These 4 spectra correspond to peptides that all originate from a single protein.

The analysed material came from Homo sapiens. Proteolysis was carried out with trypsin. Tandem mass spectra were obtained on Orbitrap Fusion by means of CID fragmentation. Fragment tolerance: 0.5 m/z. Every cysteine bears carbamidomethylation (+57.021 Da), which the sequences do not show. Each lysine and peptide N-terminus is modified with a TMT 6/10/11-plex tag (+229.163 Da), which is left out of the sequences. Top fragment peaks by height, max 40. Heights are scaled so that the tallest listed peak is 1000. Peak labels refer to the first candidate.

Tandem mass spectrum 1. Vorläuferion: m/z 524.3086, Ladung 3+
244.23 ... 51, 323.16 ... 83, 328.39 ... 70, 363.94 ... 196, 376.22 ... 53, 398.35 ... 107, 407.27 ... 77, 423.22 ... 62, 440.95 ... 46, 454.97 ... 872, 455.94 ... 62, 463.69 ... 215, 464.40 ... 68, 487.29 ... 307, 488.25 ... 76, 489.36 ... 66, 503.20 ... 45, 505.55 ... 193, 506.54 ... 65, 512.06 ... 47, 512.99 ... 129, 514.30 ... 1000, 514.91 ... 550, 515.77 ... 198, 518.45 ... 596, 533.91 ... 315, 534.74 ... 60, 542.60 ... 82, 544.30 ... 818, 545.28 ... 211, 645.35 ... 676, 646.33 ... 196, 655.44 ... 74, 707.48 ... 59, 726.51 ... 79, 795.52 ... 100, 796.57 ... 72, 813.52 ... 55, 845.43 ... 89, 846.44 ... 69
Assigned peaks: 323.16: y6++, 363.94: b5++, 398.35: b6-H2O++, 407.27: b6++, 423.22: y8++, 454.97: b7-H2O++, 463.69: b7++, 487.29: y4, 488.25: y4 M+1, 505.55: b8-H2O++, 514.30: b8++ or a3, 518.45: precursor-H2O+++, 533.91: b9-H2O++, 544.30: y5, 545.28: y5 M+1, 645.35: y6, 646.33: y6 M+1, 726.51: b5, 795.52: b6-H2O, 813.52: b6, 845.43: y8
Sequence: IAQLASITGPQSR, 99%

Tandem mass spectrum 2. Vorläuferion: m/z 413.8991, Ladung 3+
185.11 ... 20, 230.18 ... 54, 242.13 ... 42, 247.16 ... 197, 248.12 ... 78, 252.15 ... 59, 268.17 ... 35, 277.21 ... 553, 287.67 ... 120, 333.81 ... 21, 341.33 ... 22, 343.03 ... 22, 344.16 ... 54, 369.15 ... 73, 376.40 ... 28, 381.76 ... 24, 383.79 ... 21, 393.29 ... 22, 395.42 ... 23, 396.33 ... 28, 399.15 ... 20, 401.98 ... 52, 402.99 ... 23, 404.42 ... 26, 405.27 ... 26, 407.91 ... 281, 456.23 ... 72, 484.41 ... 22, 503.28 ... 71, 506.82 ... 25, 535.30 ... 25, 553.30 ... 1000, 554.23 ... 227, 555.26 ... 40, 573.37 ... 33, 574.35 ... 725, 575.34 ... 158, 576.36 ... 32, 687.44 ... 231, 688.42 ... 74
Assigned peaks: 277.21: y5++, 287.67: b3++, 333.81: y6++, 407.91: precursor-H2O+++, 456.23: y4, 503.28: b2, 535.30: y5-H2O, 553.30: y5, 554.23: y5 M+1, 574.35: b3, 575.34: b3 M+1, 687.44: b4, 688.42: b4 M+1
Sequence: ICALPSHGR, 99%

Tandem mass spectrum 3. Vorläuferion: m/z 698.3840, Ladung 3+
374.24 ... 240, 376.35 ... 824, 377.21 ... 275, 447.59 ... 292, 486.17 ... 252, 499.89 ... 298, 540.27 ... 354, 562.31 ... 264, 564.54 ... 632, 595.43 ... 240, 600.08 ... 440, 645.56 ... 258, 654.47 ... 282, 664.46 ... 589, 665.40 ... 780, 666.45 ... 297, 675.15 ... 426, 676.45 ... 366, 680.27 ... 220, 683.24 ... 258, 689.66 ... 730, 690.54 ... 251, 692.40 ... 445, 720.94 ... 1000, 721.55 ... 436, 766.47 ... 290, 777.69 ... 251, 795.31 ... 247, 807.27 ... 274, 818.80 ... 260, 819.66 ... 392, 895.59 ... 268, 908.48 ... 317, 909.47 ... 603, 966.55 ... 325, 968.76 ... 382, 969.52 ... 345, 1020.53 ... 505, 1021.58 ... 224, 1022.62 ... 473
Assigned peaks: 499.89: b6++, 540.27: y4, 564.54: b7++, 595.43: b3-NH3, 600.08: b8++, 664.46: b9++, 692.40: precursor-H2O+++, 720.94: b10++, 766.47: y6, 777.69: b11++, 895.59: y7, 909.47: b13++, 966.55: y8
Sequence: LRLEQEEAELLTYTR, 98%

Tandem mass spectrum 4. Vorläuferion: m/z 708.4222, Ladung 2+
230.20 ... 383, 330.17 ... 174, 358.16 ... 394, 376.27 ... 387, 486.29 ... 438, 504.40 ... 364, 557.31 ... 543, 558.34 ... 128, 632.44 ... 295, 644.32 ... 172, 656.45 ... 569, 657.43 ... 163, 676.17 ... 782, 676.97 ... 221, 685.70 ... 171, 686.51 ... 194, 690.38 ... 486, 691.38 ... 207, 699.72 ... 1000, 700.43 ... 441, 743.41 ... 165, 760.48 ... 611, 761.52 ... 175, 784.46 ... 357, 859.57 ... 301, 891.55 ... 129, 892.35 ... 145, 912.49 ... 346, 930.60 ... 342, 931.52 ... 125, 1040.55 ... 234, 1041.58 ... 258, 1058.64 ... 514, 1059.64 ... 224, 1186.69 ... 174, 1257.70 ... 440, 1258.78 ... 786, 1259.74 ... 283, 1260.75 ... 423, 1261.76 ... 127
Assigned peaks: 330.17: a1, 358.16: b1, 376.27: y1, 486.29: b2, 504.40: y2, 557.31: b3, 558.34: b3 M+1, 632.44: y3, 656.45: b4, 657.43: b4 M+1, 699.72: precursor-H2O++, 743.41: y4-NH3, 760.48: y4, 761.52: y4 M+1, 784.46: b5, 859.57: y5, 912.49: b6, 930.60: y6, 931.52: y6 M+1, 1040.55: b7, 1041.58: y7-NH3, 1058.64: y7, 1059.64: y7 M+1
Sequence: QQAVQQQK, 99%

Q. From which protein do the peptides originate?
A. E1A-binding protein p400 (EP400, Q96L91).